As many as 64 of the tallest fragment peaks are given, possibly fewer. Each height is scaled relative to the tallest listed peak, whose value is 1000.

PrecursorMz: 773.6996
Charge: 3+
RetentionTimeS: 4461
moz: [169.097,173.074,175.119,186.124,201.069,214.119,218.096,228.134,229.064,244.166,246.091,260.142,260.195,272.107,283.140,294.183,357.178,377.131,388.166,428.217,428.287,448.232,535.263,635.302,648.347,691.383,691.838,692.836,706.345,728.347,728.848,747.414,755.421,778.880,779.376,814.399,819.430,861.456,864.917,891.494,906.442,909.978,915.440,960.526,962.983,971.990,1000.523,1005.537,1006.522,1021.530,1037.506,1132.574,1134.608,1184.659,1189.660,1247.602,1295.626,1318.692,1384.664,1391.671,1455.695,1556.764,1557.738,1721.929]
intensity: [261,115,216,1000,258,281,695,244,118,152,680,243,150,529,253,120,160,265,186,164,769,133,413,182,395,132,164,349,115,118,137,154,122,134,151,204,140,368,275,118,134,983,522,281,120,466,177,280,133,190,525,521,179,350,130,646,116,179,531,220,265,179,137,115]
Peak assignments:
| m/z | ion |
|---|---|
| 175.119 | y1 +R |
| 448.232 | y3 +WS |
| 535.263 | y4 +S |
| 648.347 | y5 +I |
| 747.414 | y6 +V |
| 861.456 | y7 +N |
| 960.526 | y8 +V |
| 1132.574 | y10 +GD |
| 1247.602 | y11 +D |
| 1384.664 | y12 +H |
| 692.836 | y12++ |
| 1455.695 | y13 +A |
| 728.347 | y13++ |
| 1556.764 | y14 +T |
| 778.880 | y14++ |
| 814.399 | y15++ +A |
| 864.917 | y16++ +T |
| 915.440 | y17++ +T |
| 971.990 | y18++ +L |
| 1037.506 | y19++ +M |
| 246.091 | b2 +AC(pam) |
| 377.131 | b3 +M |
| 906.442 | y17-H2O++ |
| 962.983 | y18-H2O++ |
| 218.096 | a2 |
| 186.124 | int VN-CO |
| 214.119 | int VN |
| 428.217 | int DVNV |
| 728.848 | y13++ iso1 |
| 779.376 | y14++ iso1 |
Top hit: AC(pam)MLTTATAHDGDVNVISWSR
Confidence: very high
Modifications: propionamide on C2
Monoisotopic mass: 2318.0784 Da
Error: -0.6 ppm
Intensity explained: 57%
From protein: Glutamate-rich WD repeat-containing protein 1 (GRWD1, Q9BQ67)
Neutral mass: 2318.077 Da

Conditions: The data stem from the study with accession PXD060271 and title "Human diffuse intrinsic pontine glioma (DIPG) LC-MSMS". The sample derives from Homo sapiens. Protease for the digest: trypsin. How were the spectra acquired? On Q Exactive HF, using HCD.